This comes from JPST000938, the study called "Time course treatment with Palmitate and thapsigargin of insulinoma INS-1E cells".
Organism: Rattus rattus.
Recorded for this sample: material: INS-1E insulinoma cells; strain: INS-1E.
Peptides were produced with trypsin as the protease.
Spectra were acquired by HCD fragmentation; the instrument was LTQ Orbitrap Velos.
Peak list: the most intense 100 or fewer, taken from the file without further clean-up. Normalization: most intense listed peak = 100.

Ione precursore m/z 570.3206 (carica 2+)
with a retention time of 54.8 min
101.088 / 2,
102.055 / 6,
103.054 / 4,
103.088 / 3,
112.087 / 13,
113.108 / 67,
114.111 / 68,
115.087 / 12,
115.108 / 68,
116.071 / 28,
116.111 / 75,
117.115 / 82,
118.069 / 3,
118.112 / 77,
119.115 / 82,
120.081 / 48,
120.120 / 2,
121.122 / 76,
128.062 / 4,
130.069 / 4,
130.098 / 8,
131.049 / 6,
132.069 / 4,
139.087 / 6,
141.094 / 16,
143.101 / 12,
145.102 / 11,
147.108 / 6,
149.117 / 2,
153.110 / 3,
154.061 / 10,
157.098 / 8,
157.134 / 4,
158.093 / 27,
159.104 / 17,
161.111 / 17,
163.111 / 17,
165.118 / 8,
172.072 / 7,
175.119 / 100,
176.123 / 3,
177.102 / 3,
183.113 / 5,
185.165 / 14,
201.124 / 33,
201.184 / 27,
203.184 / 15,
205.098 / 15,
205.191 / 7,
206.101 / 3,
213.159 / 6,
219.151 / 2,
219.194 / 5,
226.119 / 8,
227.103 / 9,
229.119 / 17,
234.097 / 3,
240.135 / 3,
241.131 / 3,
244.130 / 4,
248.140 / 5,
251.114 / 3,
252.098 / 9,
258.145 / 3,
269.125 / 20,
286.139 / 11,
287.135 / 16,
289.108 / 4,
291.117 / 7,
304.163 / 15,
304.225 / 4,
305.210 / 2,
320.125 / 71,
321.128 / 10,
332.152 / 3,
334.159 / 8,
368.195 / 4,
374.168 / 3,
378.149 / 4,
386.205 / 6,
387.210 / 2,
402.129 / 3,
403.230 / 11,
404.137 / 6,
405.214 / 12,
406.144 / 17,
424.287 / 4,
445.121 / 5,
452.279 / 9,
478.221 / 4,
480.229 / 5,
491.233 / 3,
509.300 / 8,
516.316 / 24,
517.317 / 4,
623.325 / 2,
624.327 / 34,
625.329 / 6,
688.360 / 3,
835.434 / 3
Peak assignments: 175.119 (y1) | 117.115 (reporter ion) | 119.115 (reporter ion) | 118.112 (reporter ion) | 121.122 (reporter ion) | 116.111 (reporter ion) | 115.108 (reporter ion) | 114.111 (reporter ion) | 113.108 (reporter ion) | 624.327 (b3) | 158.093 (y1-NH3) | 516.316 (y4) | 287.135 (y2-NH3) | 304.163 (y2) | 112.087 (immonium R-NH3) | 403.230 (y3) | 286.139 (GDI internal) | 452.279 (b1) | 509.300 (b2) | 102.055 (immonium E) | 625.329 (b3 M+1) | 386.205 (y3-NH3) | 517.317 (y4 M+1) | 424.287 (a1) | 688.360 (y6) | 176.123 (y1 M+1) | 305.210 (tag ion) | 120.120 (reporter ion) | 387.210 (y3-NH3 M+1)
Peptide candidates:
1. (itraq8)-FGDIVER 0.99
Observed mass: 1138.627 Da
Order not shown by the fragments: none